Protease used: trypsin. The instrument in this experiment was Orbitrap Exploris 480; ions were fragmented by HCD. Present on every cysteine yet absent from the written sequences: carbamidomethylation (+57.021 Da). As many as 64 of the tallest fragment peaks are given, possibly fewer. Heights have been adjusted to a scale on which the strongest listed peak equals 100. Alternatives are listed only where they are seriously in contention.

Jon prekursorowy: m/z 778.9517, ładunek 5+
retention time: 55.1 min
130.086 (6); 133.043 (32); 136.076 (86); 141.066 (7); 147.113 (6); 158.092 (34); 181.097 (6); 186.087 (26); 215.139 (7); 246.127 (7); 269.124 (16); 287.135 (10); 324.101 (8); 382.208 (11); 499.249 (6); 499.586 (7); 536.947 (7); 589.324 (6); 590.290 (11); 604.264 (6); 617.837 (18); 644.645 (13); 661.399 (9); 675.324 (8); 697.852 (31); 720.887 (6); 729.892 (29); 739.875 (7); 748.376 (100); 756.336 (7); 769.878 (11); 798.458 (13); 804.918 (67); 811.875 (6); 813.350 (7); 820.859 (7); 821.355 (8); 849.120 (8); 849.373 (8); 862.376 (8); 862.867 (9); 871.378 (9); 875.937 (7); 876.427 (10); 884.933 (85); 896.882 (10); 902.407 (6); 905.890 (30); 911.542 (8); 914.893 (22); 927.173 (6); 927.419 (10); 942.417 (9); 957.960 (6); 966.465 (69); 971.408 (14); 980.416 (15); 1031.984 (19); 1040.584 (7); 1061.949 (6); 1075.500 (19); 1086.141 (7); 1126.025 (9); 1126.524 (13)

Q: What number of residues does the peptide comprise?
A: Residues: 34.

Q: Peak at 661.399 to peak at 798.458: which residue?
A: Observed 137.059, residue mass 137.059, matched to histidine (H).

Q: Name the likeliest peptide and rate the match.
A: NATIVHTDDKDADDETSMYCITCGHEIHSRTAVK - almost certain

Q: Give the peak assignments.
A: 147.113 = y1 | 661.399 = y6 | 798.458 = y7 | 911.542 = y8 | 1040.584 = y9 | 589.324 = y10++ | 617.837 = y11++ | 697.852 = y12++ | 748.376 = y13++ | 499.249 = y13+++ | 804.918 = y14++ | 536.947 = y14+++ | 884.933 = y15++ | 590.290 = y15+++ | 966.465 = y16++ | 644.645 = y16+++ | 1031.984 = y17++ | 1075.500 = y18++ | 1126.025 = y19++ | 186.087 = b2 | 287.135 = b3 | 756.336 = b14++ | 820.859 = b15++ | 871.378 = b16++ | 914.893 = b17++ | 980.416 = b18++ | 1061.949 = b19++ | 130.086 = y1-NH3 | 876.427 = y15-NH3++ | 957.960 = y16-NH3++ | 269.124 = b3-H2O | 382.208 = b4-H2O | 862.376 = b16-H2O++ | 862.867 = b16-NH3++ | 905.890 = b17-H2O++ | 971.408 = b18-H2O++ | 158.092 = a2 | 215.139 = int TI | 324.101 = int YC | 133.043 = Imm-C(cam) | 136.076 = Imm-Y | 499.586 = y13+++ 13C | 821.355 = b15++ 13C | 1126.524 = y19++ 13C

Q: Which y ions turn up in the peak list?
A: y1, y6, y7, y8, y9, y10, y11, y12, y13, y14, y15, y16, y17, y18 and y19.

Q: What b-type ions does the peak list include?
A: b2, b3, b14, b15, b16, b17, b18 and b19.

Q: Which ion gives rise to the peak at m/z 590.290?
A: The peak at m/z 590.290 is assigned to y15+++, which represents the last 15 residues (CITCGHEIHSRTAVK), charge 3+.